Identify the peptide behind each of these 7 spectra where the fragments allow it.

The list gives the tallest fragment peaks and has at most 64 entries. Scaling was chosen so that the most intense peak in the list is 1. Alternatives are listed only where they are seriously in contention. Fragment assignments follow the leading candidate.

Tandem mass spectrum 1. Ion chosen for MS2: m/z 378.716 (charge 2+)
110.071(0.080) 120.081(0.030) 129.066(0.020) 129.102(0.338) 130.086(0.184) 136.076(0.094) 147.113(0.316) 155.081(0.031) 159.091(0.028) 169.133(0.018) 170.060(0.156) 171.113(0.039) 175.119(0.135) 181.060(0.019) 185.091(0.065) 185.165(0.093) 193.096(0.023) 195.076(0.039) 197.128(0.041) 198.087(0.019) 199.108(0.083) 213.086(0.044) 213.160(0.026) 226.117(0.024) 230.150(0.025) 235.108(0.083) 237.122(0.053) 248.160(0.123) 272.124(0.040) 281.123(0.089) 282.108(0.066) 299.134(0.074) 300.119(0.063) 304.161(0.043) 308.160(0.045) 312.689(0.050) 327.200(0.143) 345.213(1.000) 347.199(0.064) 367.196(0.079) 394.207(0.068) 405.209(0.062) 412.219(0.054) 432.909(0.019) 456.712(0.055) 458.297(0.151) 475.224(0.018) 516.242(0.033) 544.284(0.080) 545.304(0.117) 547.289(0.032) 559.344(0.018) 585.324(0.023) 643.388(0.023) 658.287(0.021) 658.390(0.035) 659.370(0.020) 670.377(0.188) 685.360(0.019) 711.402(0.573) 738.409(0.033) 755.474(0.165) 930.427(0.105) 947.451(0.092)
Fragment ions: y1 (147.11); y2 (248.16); y3 (345.21); y4 (458.30); y5 (559.34); b2 (198.09); b3 (299.13); b4 (412.22); y1-H2O (129.10); y1-NH3 (130.09); y2-H2O (230.15); y3-H2O (327.20); y6-H2O^2+ (312.69); b2-NH3 (181.06); b3-H2O (281.12); b3-NH3 (282.11); b4-H2O (394.21); PT-CO internal (171.11); T(-h2o)T internal (185.09); PT internal (199.11)
Proposed sequence: NT(-h2o)TIPTK (0.85)
Backbone bonds with an ion: 5 of 6 | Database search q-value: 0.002 | Observed mass: 755.417 Da

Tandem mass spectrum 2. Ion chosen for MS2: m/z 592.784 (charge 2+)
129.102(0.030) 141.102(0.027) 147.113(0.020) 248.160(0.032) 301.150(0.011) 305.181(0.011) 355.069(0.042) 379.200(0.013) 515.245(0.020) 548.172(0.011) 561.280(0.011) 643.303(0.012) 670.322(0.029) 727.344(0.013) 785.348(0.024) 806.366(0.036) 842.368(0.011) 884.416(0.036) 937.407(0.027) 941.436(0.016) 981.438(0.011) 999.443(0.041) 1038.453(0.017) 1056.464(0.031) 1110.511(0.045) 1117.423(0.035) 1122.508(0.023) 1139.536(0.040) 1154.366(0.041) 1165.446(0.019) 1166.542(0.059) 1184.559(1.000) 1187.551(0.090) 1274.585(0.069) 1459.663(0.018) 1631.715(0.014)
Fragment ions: none
Proposed sequence: unknown
Observed mass: 1183.553 Da

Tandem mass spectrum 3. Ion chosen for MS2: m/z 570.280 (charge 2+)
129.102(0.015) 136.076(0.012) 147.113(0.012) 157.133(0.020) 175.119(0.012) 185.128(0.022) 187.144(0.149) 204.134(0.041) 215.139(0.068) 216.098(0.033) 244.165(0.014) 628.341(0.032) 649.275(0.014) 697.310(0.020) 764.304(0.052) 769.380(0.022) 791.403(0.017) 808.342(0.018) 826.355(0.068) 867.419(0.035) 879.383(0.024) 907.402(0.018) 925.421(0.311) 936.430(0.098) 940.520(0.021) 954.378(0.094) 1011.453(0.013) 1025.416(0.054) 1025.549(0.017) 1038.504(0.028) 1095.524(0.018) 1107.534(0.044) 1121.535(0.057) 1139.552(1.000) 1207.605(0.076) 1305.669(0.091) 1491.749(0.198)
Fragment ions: y1 (147.11); y2 (204.13); y6 (697.31); y7 (826.36); y8 (925.42); y9 (1038.50); b2 (215.14); b8 (936.43); y1-H2O (129.10); y7-H2O (808.34); a2 (187.14); prec (1139.55)
Proposed sequence: TIVEEVQDGK and a sodium ion in place of a proton (+21.982 Da), position not fixed by the fragments (0.90)
Observed mass: 1138.545 Da

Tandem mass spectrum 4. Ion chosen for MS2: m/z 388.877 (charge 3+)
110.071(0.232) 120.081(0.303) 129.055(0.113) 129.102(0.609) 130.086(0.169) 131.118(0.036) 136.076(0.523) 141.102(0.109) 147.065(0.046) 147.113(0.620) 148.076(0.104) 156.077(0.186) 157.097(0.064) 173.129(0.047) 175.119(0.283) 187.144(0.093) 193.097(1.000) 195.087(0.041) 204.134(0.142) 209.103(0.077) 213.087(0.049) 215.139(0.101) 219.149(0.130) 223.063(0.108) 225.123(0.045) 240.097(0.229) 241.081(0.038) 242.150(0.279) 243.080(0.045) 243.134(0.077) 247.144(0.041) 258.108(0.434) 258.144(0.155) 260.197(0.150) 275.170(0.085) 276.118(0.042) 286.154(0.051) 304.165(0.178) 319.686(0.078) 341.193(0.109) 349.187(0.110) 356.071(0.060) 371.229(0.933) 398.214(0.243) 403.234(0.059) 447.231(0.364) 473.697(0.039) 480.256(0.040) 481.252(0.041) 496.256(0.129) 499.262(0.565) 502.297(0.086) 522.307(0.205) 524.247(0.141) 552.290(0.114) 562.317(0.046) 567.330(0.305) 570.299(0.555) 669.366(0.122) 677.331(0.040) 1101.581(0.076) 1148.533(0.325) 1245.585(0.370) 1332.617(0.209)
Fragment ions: y1 (147.11); y2 (204.13); y3 (341.19); y4 (398.21); y5 (499.26); y6 (570.30); y7 (669.37); b2 (349.19); b3 (496.26); b8^2+ (481.25); y1-H2O (129.10); y1-NH3 (130.09); y6-H2O (552.29); a1 (193.10); GH internal (195.09); FV-CO internal (219.15); FV internal (247.14); imm. H (110.07); imm. F (120.08); imm. Y (136.08)
Proposed sequence: (cam)-YKFVATGHGK (0.70)
Observed mass: 1163.609 Da

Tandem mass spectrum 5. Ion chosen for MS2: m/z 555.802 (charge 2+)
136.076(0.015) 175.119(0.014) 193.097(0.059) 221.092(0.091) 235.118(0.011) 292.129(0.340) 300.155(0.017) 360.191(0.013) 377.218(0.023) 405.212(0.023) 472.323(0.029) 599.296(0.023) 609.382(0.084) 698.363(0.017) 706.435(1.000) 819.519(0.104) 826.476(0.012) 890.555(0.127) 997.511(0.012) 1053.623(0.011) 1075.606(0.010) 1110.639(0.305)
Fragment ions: y6 (599.30); y7 (698.36); y10 (997.51); b3 (300.16)
Proposed sequence: IGELVGMLAAH (0.90)
Backbone bonds with an ion: 4 of 10 | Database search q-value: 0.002 | Observed mass: 1109.589 Da

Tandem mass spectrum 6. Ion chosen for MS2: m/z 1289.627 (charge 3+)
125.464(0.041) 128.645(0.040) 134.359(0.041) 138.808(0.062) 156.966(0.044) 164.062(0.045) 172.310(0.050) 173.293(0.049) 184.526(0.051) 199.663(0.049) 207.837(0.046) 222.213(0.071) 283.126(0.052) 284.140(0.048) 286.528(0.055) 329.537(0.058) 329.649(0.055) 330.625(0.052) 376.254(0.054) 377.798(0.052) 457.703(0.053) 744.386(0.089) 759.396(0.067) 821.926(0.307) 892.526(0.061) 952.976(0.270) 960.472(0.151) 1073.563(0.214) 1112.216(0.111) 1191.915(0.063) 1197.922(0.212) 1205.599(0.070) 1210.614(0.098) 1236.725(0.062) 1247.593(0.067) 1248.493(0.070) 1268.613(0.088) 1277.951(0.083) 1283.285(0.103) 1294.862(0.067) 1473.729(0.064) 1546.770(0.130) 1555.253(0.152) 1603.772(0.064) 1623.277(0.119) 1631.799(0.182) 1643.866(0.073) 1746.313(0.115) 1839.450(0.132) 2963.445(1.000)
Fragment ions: y3 (376.25); y7 (759.40); y9 (960.47); y10 (1073.56); y11 (1210.61); y15^2+ (821.93); y17^2+ (952.98); y27 (2963.45); y30^2+ (1631.80); y30-NH3^2+ (1623.28); prec-H2O^3+ (1283.29)
Proposed sequence: FENAAAGNKPEAVEVTFADFDGVLYHISNPNGDKTK as its M+1 isotope (0.90)
Backbone bonds with an ion: 9 of 35 | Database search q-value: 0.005 | Observed mass: 3865.859 Da (M+1 peak)

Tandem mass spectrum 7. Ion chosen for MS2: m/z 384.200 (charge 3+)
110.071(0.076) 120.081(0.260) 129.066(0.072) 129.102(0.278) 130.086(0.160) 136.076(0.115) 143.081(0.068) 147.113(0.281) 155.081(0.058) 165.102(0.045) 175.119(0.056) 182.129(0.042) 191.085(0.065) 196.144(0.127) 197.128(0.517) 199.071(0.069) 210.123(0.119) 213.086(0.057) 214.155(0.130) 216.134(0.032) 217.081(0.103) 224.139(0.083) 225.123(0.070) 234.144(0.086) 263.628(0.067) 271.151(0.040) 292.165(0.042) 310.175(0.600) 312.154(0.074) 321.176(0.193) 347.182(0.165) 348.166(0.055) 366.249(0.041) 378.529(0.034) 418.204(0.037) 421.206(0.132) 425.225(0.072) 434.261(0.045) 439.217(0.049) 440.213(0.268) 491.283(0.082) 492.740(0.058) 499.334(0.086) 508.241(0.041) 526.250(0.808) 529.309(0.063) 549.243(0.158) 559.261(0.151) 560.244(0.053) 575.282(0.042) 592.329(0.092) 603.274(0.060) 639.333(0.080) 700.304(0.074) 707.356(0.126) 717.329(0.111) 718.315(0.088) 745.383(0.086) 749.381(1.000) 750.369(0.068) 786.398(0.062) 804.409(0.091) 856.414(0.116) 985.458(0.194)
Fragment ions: none
Proposed sequence: no reliable match
Observed mass: 1149.578 Da

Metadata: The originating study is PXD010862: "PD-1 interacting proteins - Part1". Species of origin: Mus musculus. Proteins were digested with trypsin. Measurements were performed with Orbitrap Fusion Lumos as the instrument. Fragment peaks have been charge-reduced to 1+ wherever their charge could be determined.